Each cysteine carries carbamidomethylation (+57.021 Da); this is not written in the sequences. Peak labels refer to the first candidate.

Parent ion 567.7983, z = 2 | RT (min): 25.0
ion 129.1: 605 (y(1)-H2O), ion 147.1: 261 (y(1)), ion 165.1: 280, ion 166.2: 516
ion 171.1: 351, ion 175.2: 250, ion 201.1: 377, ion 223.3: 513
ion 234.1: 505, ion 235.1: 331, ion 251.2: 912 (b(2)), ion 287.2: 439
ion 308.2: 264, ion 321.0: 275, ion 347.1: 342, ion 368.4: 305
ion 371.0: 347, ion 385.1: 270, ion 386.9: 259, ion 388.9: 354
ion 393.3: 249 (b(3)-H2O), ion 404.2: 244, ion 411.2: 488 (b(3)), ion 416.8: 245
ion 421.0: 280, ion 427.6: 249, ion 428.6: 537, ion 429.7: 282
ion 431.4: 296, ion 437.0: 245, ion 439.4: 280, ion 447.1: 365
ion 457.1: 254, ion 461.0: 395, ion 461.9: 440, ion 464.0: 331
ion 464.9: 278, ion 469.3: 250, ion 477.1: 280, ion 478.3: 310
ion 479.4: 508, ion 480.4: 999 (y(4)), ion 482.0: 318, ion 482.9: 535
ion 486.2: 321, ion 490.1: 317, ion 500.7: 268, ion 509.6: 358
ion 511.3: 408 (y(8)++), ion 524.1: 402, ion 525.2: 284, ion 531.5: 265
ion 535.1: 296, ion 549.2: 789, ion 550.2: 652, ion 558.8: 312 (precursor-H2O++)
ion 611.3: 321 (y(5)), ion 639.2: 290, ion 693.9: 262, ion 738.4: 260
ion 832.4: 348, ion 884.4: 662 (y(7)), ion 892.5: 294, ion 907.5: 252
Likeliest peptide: LHCIMPHVK
How sure: high
Modifications: only the fixed ones
Error: -1.5 ppm
Bonds covered: 6 of 8
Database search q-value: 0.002
Protein's organism: Homo sapiens
Observed mass: 1133.582 Da

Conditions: Species sampled: Homo sapiens. Proteomic profiling of nine commonly used hepatocellular carcinoma cell lines, with each cell line's digest fractionated by high-pH reversed-phase chromatography into six fractions and analysed by data-dependent LC-MS/MS. The aim is a proteome overview of the cell lines and a spectral library for DIA quantification. The runs here are the six fractions of one replicate of the HCCLM3 cell line. Experimental condition: run type: fraction series; strain: HCCLM3; material: cultured cells; health: hepatocellular carcinoma; medium: DMEM with 10% fetal bovine serum; extract: whole-cell lysate tryptic peptides, high-pH reversed-phase fractionated; fraction: 6. Digested with trypsin. Spectra from Q Exactive HF, fragmentation method HCD. Fragment m/z values are accurate only to about 0.5.